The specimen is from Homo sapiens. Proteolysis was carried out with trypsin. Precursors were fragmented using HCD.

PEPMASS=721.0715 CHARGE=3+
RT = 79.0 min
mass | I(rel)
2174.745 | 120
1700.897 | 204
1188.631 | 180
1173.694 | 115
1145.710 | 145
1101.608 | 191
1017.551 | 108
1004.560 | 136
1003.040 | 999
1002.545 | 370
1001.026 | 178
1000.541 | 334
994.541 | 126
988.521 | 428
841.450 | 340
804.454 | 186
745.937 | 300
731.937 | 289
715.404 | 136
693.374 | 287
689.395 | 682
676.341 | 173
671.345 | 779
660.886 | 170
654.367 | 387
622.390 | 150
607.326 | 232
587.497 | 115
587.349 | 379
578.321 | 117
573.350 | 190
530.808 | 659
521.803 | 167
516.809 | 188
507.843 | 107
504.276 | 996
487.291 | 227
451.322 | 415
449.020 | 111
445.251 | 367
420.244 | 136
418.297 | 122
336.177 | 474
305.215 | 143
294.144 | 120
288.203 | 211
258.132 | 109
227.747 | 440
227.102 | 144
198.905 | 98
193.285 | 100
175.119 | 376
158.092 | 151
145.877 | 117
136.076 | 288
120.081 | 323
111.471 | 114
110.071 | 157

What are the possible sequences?
(tmtpro)-RPSSLQSLFGLPEAAGAR (confidence 99%)

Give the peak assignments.
y7 (671.345) | b10++ (689.395) | b7++ (530.808) | y7++ (336.177) | y10 (988.521) | b8++ (587.349) | y1 (175.119) | y5 (445.251) | y9 (841.450) | immonium F (120.081) | b11++ (745.937) | b6++ (487.291) | y17 (1700.897) | y11 (1101.608) | y12 (1188.631) | b9++ (660.886) | b7-H2O++ (521.803) | y1-NH3 (158.092) | int. PE (227.102) | intact tag (305.215) | b8 (1173.694)

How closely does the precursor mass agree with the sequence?
Referenced to the computed m/z of 721.0731, the error is -2.3 ppm.

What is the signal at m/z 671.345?
The peak at m/z 671.345 comes from y7, that is, the last 7 residues (PEAAGAR), charge 1+.

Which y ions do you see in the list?
y1, y5, y7, y9, y10, y11, y12 and y17.

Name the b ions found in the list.
b6, b7, b8, b9, b10 and b11.